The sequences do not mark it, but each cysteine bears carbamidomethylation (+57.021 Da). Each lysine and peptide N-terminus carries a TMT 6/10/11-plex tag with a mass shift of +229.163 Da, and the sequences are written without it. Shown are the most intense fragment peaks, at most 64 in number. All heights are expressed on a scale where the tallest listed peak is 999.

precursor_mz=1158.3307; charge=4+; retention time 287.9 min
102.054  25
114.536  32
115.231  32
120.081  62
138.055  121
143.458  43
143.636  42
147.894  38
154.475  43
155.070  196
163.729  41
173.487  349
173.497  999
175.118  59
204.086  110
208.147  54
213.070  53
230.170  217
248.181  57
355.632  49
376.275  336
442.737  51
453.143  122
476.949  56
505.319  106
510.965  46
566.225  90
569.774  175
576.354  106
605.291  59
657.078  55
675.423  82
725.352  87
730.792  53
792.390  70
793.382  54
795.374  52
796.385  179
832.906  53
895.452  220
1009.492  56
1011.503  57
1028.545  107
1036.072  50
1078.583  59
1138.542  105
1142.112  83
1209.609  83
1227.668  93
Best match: FTCSAVNEAGTVSTSCYLAVQVSEEFEKETTAVAEK, probability 90%
PTMs: only the fixed ones
Elemental formula: C192[13C]12H324N45[15N]3O69S2
Monoisotopic mass: 4629.3075 Da
Matched intensity: 33%
Backbone bonds with an ion: 11 of 35
Ion assignments: y1 = 376.275, y2 = 505.319, y3 = 576.354, y4 = 675.423, y14²⁺ = 1028.545, y16²⁺ = 1142.112, b4 = 725.352, b5 = 796.385, b6 = 895.452, b7 = 1009.492, b8 = 1138.542, imm E = 102.054, imm F = 120.081, whole tag = 230.170

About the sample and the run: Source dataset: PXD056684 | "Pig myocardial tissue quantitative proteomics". Material from Sus scrofa domesticus was analysed. Sample conditions: strain: Large White; material: myocardial tissue. Enzyme: trypsin. Fragmentation by HCD; spectra measured on Orbitrap Fusion.